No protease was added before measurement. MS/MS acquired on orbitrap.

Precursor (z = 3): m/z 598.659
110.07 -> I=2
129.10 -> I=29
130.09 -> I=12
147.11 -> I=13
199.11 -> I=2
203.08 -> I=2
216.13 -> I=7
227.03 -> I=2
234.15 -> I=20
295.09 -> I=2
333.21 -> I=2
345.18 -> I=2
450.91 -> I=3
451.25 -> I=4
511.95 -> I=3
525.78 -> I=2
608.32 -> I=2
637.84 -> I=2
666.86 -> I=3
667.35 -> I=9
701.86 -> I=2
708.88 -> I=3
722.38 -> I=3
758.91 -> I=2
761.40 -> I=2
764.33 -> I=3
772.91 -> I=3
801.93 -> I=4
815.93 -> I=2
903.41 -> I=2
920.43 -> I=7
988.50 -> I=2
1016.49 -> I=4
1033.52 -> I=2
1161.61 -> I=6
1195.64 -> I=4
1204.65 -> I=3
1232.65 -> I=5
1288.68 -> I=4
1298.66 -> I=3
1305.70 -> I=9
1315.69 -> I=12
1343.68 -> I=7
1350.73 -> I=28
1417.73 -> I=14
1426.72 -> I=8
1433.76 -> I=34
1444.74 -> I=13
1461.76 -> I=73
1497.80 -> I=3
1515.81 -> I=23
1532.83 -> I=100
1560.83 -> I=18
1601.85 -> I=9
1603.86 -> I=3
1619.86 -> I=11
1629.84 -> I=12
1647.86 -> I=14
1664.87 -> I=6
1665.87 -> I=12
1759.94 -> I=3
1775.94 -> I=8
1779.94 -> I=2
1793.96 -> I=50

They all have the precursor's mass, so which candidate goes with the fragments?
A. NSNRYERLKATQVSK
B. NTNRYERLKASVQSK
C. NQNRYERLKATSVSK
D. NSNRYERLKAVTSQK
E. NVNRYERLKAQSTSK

A. Matches among the b and y ions: 12 for A, 5 for B, 6 for C, 7 for D and 4 for E.

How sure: 0.99
What each peak is: 147.11 y1 | 234.15 y2 | 333.21 y3 | 764.33 b6 | 920.43 b7 | 1033.52 b8 | 1161.61 b9 | 1232.65 b10 | 667.35 b11++ | 1461.76 b12 | 1560.83 b13 | 1647.86 b14 | 129.10 y1-H2O | 130.09 y1-NH3 | 216.13 y2-H2O | 903.41 b7-NH3 | 1016.49 b8-NH3 | 608.32 b10-NH3++ | 1315.69 b11-H2O | 1444.74 b12-NH3 | 722.38 b12-H2O++ | 1629.84 b14-H2O | 815.93 b14-NH3++ | 1204.65 a10 | 1433.76 a12 | 1532.83 a13 | 1619.86 a14 | 1793.96 p